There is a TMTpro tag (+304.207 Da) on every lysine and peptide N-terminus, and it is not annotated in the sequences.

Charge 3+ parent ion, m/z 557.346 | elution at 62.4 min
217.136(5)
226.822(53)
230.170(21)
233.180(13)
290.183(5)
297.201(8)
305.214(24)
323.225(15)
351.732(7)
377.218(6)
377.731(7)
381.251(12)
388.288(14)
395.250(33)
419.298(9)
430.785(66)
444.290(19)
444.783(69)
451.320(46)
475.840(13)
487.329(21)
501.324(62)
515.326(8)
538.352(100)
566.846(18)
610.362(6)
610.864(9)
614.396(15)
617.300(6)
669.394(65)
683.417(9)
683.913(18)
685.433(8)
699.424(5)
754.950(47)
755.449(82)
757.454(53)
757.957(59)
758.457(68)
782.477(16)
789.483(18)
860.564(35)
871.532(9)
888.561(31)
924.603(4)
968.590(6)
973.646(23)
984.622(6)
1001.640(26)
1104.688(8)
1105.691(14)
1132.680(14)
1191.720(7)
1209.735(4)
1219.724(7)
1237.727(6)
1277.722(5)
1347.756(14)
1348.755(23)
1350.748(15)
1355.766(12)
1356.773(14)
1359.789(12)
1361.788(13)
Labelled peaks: {"305.21": "whole tag", "351.73": "b4++", "395.25": "b5++", "444.78": "b6++", "451.32": "y1", "501.32": "b7++", "515.33": "b2-NH3", "538.35": "y2", "566.85": "b8++", "610.36": "b9++", "610.86": "b9++ isotope", "614.40": "b3-NH3", "669.39": "y3", "685.43": "b4-NH3", "782.48": "y4", "789.48": "b5", "860.56": "a6", "871.53": "b6-NH3", "888.56": "b6", "973.65": "a7", "984.62": "b7-NH3", "1001.64": "b7", "1104.69": "a8", "1132.68": "b8", "1191.72": "y9-H2O", "1209.74": "y9", "1219.72": "b9"}
Proposed sequence: RAVASVLMSK
Reliability: 99%
Mods: only the fixed ones
Chemical formula: C61[13C]14H134N16[15N]4O19S
Backbone bonds with an ion: 7 of 9
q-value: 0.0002
Precursor neutral mass: 1669.016 Da
Order taken from the database: A2-A4

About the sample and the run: The digestion used trypsin. Spectra were acquired on Orbitrap Fusion Lumos.